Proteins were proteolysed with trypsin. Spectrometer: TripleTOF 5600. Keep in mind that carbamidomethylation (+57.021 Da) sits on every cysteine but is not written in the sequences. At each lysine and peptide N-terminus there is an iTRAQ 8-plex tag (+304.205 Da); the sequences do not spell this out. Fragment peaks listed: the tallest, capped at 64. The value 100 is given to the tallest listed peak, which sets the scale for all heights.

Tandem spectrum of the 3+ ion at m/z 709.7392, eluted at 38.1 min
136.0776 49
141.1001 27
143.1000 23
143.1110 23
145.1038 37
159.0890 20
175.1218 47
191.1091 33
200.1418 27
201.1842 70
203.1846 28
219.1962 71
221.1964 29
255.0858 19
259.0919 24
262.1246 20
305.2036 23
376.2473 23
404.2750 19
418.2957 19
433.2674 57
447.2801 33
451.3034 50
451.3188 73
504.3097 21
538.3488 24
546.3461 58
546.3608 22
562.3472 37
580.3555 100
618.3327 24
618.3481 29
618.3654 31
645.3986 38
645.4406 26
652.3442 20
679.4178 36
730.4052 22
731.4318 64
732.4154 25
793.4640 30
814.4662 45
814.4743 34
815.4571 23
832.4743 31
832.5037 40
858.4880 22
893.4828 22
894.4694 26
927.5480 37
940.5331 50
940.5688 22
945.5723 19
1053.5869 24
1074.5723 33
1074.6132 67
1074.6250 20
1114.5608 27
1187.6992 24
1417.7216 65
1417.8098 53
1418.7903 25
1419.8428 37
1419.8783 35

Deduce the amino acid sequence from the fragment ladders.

The precursor appears at m/z 709.7392 with charge 3+; its neutral mass is 2126.196 Da.

y ladder, starting at 19.018 for water plus a proton, read from the C-terminus:
y1 451.3188: +432.3010 = K(+304.21)
y2 580.3555: +129.0367 = E
y3 679.4178: +99.0623 = V
y4 793.4640: +114.0462 = N
y5 940.5331: +147.0691 = F
Last y ion to whole peptide (MH+): 1186.67 = a stretch of undetermined residues

b ladder from the N-terminus, baseline proton = 1.007:
b1 433.2674: +432.2601 = Q with the terminal +304.21
b2 504.3097: +71.0423 = A
b3 618.3481: +114.0384 = N
b4 731.4318: +113.0837 = L/I
b5 832.4743: +101.0425 = T
b6 945.5723: +113.0980 = L/I
b7 1074.6132: +129.0409 = E
b8 1187.6992: +113.0860 = L/I

Peptide: QANITIELFNVEK | calculated mass: 2126.220 Da. Note that the steps do not separate L from I.

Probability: 99%
Ions assigned: 580.36 (y2); 451.32 (y1); 1074.61 (b7); 731.43 (b4); 433.27 (b1); 940.53 (y5); 562.35 (y2-H2O); 927.55 (b6-H2O); 679.42 (y3); 814.47 (b5-H2O); 832.47 (b5); 793.46 (y4); 618.35 (b3); 1187.70 (b8); 815.46 (b5-NH3); 504.31 (b2); 945.57 (b6)